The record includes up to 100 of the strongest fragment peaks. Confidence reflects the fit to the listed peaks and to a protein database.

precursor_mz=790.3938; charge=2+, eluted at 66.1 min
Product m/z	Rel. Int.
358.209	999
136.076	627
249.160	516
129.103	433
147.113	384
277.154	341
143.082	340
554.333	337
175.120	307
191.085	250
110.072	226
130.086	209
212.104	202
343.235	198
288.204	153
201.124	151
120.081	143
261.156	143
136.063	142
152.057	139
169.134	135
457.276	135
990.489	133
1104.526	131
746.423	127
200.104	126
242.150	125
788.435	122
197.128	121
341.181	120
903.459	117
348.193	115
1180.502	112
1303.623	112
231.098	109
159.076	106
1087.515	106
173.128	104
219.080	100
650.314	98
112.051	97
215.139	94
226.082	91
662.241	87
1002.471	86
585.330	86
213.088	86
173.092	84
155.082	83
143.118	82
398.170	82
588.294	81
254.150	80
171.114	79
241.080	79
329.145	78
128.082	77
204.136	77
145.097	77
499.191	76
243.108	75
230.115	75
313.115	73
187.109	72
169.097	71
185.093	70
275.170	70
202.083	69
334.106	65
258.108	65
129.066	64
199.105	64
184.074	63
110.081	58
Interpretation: IYAQNSDYAPVPNK 99%
PTMs: none
Intensity explained: 52%
Bonds covered: 11 of 13
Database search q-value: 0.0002
Protein match: THO complex subunit 2 (thoc-2, Q18033)
Location: 1149-1162
Residues the ladder does not order: I1-Y2, Y8-A9
Matched peaks: y1-H2O at 129.103; y1-NH3 at 130.086; immonium Y at 136.076; y1 at 147.113; int(AP) at 169.097; int(PV-CO) at 169.134; int(PV) at 197.128; int(AQ) at 200.104; int(NS) at 202.083; int(PN) at 212.104; int(QN) at 243.108; a2 at 249.160; y2 at 261.156; b2 at 277.154; y3-NH3 at 341.181; b3 at 348.193; y3 at 358.209; y4 at 457.276; y5 at 554.333; y7 at 788.435; y8 at 903.459; y9 at 990.489; y10-NH3 at 1087.515; y10 at 1104.526; y12 at 1303.623

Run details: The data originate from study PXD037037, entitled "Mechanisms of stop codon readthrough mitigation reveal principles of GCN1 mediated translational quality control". Species in the dataset: Caenorhabditis elegans and Homo sapiens. enzyme=trypsin. The mass spectrometer used was Q Exactive HF, with HCD as the fragmentation method.